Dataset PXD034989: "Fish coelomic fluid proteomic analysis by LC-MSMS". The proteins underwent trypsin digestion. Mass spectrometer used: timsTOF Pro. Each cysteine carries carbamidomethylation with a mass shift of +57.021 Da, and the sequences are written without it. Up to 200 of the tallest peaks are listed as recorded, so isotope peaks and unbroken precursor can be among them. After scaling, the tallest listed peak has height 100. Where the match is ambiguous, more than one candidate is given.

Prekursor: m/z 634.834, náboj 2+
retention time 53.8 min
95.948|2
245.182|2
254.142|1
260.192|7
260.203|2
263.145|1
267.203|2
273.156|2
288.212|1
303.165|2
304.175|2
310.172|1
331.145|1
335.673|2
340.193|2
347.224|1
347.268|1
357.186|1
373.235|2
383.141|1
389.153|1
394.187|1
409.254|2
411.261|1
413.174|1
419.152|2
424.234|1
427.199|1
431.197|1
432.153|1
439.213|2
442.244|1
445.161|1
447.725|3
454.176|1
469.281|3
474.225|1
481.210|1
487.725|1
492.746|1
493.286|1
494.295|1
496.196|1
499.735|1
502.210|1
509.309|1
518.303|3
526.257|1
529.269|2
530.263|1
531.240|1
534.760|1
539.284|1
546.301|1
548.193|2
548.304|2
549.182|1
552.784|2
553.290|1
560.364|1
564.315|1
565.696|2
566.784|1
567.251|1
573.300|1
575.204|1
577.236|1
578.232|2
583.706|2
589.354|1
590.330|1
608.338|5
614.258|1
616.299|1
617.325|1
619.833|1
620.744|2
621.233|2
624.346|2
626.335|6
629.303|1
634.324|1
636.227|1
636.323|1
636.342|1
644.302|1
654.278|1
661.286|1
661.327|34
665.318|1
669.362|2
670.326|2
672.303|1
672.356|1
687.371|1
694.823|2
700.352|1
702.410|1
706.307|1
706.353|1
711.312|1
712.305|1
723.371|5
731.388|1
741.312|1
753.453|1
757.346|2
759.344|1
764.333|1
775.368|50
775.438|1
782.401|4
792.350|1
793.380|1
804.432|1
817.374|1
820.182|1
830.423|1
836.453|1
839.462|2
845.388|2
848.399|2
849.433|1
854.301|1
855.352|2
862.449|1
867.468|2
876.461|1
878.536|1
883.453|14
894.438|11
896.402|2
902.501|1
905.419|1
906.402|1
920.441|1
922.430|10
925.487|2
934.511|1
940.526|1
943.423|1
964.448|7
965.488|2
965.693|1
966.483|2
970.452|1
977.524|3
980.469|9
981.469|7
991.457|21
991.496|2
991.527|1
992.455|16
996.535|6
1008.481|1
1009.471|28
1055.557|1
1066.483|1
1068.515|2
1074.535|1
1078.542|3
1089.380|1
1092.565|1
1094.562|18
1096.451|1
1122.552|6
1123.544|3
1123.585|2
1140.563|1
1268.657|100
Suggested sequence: FRIEDNFSLK
Confidence: 0.99
Alternatives: none in contention
PTMs: none | Elemental formula: C58H89N15O17 | Theoretical neutral mass: 1267.6561 Da | Intensity explained: 58% | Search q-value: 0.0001 | Precursor neutral mass: 1267.653 Da | Residues the ladder does not order: F1-R2, I3-E4
Fragment ions: 260.192 y2, 304.175 b2, 347.224 y3, 518.303 a4, 529.269 b4-17, 546.301 b4, 552.784 b9-18(2+), 553.290 b9-18(2+) isotope, 590.330 y5-18, 608.338 y5, 644.302 b5-17, 661.327 b5, 723.371 y6, 757.346 b6-18, 775.368 b6, 894.438 a7, 905.419 b7-17, 922.430 b7, 965.488 y8, 981.469 a8, 991.457 b8-18, 992.455 b8-18 isotope, 1009.471 b8, 1094.562 a9, 1122.552 b9, 1268.657 prec